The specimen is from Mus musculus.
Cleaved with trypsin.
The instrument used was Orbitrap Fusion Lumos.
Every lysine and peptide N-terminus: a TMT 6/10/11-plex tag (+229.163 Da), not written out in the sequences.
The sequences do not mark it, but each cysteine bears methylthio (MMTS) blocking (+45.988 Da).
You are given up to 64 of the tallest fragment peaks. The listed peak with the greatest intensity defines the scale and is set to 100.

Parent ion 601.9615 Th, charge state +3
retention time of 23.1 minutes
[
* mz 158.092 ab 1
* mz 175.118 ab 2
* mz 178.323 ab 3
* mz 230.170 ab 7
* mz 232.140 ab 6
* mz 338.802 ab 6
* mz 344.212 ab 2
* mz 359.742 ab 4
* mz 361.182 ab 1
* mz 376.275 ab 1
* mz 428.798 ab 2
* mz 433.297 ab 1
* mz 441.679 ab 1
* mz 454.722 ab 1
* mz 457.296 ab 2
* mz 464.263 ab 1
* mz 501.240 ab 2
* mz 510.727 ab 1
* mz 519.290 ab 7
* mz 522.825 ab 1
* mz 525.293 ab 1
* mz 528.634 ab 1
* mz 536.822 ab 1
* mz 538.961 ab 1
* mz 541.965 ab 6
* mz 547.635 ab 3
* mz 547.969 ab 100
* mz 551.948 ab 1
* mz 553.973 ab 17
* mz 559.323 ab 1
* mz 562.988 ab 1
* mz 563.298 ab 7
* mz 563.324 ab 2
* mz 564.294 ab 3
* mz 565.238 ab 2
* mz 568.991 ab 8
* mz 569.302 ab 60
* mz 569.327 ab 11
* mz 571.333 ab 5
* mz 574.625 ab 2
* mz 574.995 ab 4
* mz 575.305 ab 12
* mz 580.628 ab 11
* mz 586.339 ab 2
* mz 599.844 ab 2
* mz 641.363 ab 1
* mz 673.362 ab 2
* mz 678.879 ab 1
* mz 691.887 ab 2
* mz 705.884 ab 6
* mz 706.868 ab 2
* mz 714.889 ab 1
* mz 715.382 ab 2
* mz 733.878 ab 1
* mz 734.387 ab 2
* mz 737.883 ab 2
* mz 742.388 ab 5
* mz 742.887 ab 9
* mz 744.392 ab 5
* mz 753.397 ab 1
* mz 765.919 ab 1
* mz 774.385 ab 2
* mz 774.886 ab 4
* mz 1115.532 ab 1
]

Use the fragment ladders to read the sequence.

The neutral mass is 1802.863 Da for the 3+ precursor at m/z 601.9615.

We read the y series from the C-terminus, starting from water plus a proton (19.018):
y1 175.118: +156.100 = R
y2 232.140: +57.022 = G
y3 361.182: +129.042 = E
y5 565.238: +204.056 = a gap consistent with G + M(+15.99)
Going from the last y ion to the whole peptide (MH+): 1238.63 = an unresolved gap

b series, N-terminal end first, starting from the mass of a proton (1.007):
b1 344.212: +343.205 = N with the terminal +229.16
b2 457.296: +113.084 = L/I
b3 586.339: +129.043 = E
b4 715.382: +129.043 = E

The complement of y 565.238 lies 524.26 from b 715.382: an unresolved gap

Reading, N- to C-terminus: NLEE<524.26><204.056>EGR (unresolved stretches are given as masses). Each L may be isoleucine.

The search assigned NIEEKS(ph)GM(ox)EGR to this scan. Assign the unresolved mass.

524.26 Da is K(tmt)S(ph), whose residues add up to 524.256.
204.056 Da is GM(ox), whose residues add up to 204.057.
Whole peptide: calculated 1802.864 Da, measured 1802.863.

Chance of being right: 99%
Peak labels:
158.092  y1-NH3
175.118  y1
230.170  whole tag
232.140  y2
344.212  b1
361.182  y3
457.296  b2
501.240  y5-CH4SO
536.822  b5++
565.238  y5
569.302  p-H3PO4+++
571.333  b6-H3PO4++
580.628  p-CH4SO+++
586.339  b3
599.844  b7-H3PO4++
673.362  b8-H3PO4++
715.382  b4
737.883  b9-H3PO4++